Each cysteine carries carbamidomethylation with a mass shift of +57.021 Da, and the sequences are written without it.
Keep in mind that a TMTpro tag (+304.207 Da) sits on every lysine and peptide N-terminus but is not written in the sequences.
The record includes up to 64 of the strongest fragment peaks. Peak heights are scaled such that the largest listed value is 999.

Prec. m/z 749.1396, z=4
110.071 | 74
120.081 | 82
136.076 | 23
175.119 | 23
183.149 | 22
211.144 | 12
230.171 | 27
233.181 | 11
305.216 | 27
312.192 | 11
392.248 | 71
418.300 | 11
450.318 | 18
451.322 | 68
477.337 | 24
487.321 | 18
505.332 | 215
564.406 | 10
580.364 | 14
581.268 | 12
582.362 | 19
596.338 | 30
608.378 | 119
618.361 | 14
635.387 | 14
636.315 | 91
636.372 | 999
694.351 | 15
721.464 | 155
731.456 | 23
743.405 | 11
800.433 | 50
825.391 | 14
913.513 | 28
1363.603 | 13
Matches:
1. YGAFGLPITVAHVDGQTHMLFGSDR [90%]
Modifications: only the fixed ones; Chemical formula: C129[13C]7H206N34[15N]2O38S; Calculated monoisotopic mass: 2992.5190 Da; Precursor error: +3.4 ppm; Share of listed intensity explained: 17%; Bonds covered: 9 of 24; Neutral mass: 2992.529 Da
Assignments: 110.071 = imm. H, 120.081 = imm. F, 136.076 = imm. Y, 175.119 = y1+, 305.216 = intact tag, 581.268 = y5+, 596.338 = b3+, 694.351 = y6+, 743.405 = b4+, 800.433 = b5+, 825.391 = y7+, 913.513 = b6+, 1363.603 = y12+

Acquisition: The sample was obtained from Homo sapiens. Cleaved with trypsin. Dissociation method: HCD.